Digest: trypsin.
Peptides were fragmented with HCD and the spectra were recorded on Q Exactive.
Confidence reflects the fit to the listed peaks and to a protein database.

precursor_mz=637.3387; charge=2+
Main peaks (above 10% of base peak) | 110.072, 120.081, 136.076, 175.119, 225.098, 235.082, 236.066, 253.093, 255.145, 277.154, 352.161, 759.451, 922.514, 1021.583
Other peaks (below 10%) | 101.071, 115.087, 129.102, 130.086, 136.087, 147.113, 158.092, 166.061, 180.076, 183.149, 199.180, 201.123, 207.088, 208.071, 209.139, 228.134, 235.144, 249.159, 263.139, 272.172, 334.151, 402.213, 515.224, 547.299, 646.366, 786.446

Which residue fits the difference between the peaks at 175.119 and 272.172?
The two peaks differ by 97.053; this matches proline (P), residue mass 97.053.

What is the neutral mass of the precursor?
Evaluating 2 × (m/z − 1.00728) gives 1272.663 Da.

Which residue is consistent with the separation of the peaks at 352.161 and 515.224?
Gap: 163.063 | Match: tyrosine (Y) | Residue mass: 163.063

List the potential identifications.
DHVYLVQFPR
How sure: 99%

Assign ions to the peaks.
mz,ion
101.071,imm(Q)
110.072,imm(H)
120.081,imm(F)
136.076,imm(Y)
158.092,y1-NH3
175.119,y1
225.098,a2
228.134,int VQ
235.082,b2-H2O
235.144,int VY-CO
249.159,int YL-CO
253.093,b2
255.145,y2-NH3
263.139,int VY
272.172,y2
277.154,int YL
334.151,b3-H2O
352.161,b3
402.213,y3-NH3
515.224,b4
547.299,y4
646.366,y5
759.451,y6
922.514,y7
1021.583,y8